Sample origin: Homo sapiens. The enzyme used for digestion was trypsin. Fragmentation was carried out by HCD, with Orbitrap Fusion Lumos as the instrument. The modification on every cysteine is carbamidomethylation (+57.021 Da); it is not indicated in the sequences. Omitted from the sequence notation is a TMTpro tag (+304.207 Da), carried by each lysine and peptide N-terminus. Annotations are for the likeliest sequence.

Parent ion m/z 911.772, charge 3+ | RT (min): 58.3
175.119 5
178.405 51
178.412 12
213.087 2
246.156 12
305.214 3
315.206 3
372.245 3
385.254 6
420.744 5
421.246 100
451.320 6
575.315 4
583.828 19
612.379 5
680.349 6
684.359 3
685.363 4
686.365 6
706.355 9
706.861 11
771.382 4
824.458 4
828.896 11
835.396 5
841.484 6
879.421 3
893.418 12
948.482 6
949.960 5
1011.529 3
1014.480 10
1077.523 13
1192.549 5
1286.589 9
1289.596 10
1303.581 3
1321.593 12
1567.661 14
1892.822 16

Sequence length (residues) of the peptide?
A total of 21 residues.

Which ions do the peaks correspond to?
175.119 is y_1, 246.156 is y_2, 575.315 is y_5, 706.355 is y_6, 835.396 is y_7, 948.482 is y_8, 1077.523 is y_9, 1192.549 is y_10, 1321.593 is y_11, 1567.661 is y_13, 1892.822 is y_16, 315.206 is b_3 2+, 841.484 is b_5, 421.246 is b_5 2+, 583.828 is b_8 2+, 706.861 is b_10 2+, 771.382 is b_11 2+, 828.896 is b_12 2+, 893.418 is b_13 2+, 949.960 is b_14 2+, 1014.480 is b_15 2+, 1303.581 is y_11-H2O, 612.379 is b_3-NH3, 824.458 is b_5-NH3, 213.087 is int PD, 305.214 is cleaved tag

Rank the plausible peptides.
PARPDPIDMDEDELEMLSEAR, 0.99